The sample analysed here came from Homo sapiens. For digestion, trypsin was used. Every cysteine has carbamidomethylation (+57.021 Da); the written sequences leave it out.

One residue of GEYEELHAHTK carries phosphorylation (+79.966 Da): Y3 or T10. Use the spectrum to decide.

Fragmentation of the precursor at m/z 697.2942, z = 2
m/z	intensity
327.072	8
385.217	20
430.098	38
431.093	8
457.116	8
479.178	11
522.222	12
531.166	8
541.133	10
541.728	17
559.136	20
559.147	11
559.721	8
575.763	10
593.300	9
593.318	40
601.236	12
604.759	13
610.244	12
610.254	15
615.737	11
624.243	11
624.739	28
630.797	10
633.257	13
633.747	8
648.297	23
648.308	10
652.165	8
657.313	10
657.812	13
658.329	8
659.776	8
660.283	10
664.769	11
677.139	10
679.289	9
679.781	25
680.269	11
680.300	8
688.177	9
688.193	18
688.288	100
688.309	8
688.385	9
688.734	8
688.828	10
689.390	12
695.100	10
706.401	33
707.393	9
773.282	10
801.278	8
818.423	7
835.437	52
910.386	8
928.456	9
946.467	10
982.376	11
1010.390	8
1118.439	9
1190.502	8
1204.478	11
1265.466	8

On the basis of b3 at 430.098, y5 at 593.318 and y7 at 835.437, the site that fits is Y3, not T10. Position of the modification: Y3. Written out: GEY(ph)EELHAHTK.

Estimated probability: 99%
Fragment matches: 385.217 [y3], 430.098 [b3], 541.133 [b4-H2O], 559.147 [b4], 593.318 [y5], 624.243 [b10 2+], 648.308 [precursor-H3PO4 2+], 659.776 [y10-H2O 2+], 660.283 [y10-H2O 2+ isotope], 688.193 [b5], 688.288 [precursor-H2O 2+], 688.385 [y6-H2O], 706.401 [y6], 773.282 [a6], 801.278 [b6], 818.423 [y7-NH3], 835.437 [y7], 946.467 [y8-H2O], 1190.502 [y9-NH3]